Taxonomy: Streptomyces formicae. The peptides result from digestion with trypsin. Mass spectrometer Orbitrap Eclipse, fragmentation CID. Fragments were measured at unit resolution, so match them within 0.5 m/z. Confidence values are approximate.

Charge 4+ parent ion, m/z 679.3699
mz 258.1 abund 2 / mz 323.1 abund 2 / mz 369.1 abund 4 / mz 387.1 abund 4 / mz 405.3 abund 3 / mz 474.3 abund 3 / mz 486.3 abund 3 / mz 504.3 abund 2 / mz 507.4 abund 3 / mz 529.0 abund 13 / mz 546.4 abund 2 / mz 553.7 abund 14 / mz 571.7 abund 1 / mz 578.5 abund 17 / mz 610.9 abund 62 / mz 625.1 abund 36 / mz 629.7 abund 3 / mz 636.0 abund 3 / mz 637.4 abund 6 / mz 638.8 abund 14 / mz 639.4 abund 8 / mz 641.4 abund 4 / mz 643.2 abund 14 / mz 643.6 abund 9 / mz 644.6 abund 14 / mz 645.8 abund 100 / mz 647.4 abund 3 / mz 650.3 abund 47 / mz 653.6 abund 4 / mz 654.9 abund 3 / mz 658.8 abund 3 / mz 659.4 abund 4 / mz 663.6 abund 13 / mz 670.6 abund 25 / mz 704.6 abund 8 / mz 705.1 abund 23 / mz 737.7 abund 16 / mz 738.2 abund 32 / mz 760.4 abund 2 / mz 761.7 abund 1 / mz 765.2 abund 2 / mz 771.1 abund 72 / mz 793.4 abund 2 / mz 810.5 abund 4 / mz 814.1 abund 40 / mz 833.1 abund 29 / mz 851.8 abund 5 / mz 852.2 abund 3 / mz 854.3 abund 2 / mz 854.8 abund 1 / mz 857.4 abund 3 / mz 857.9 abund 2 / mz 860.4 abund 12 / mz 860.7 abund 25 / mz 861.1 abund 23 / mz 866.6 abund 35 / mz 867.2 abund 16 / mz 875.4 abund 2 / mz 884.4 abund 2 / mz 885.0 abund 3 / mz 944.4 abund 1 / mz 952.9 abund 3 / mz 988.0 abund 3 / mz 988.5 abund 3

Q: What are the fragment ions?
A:
m/z 387.1: y4-H2O
m/z 474.3: b6(2+)
m/z 486.3: y5-H2O
m/z 504.3: y5
m/z 546.4: b3
m/z 638.8: y13-H2O(2+)
m/z 647.4: b4
m/z 705.1: b17(3+)
m/z 738.2: b18(3+)
m/z 771.1: b19(3+)
m/z 810.5: b5
m/z 814.1: b20(3+)
m/z 833.1: b21(3+)
m/z 866.6: b22(3+)
m/z 884.4: y17(2+)
m/z 952.9: y18(2+)
m/z 988.0: b16(2+)

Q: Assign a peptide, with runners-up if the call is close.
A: {"[TMTpro]-AGLTYHGYRPVPGTSLHVVEGTV": "very strong"}

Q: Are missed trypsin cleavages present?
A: No.